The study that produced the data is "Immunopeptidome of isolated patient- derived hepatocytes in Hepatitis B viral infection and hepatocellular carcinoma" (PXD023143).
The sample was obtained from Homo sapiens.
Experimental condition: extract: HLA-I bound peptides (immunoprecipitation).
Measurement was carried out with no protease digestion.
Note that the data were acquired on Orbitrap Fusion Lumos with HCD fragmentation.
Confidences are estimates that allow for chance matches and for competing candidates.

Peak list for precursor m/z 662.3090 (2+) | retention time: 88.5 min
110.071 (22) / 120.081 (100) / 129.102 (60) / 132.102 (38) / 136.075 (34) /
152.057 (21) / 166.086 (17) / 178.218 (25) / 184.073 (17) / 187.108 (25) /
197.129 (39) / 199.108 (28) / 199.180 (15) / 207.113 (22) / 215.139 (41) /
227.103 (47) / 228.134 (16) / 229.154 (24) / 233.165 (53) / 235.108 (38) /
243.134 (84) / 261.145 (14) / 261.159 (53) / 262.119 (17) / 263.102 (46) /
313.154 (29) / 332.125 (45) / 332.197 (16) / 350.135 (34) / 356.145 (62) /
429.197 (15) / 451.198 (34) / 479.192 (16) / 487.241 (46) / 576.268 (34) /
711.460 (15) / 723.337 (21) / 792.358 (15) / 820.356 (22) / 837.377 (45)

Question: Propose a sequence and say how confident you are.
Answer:
1) FLAEDFNPEEI, 99%

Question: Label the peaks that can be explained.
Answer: Imm-F 120.081; y2-H2O+ 243.134; internal-PEE 356.145; a2+ 233.165; b2+ 261.159; y4+ 487.241; b7+ 837.377; y1+ 132.102; b5+ 576.268; b7-NH3+ 820.356; b6+ 723.337; b3+ 332.197; internal-LAED 429.197; y2+ 261.145

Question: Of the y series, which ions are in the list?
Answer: y1, y2 and y4.

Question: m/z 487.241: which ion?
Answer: The identity of the m/z 487.241 peak is y4+: the last 4 residues (PEEI), charge 1+.

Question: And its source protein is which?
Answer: Rab-like protein 3 (RABL3, Q5HYI8), residues 166 to 176.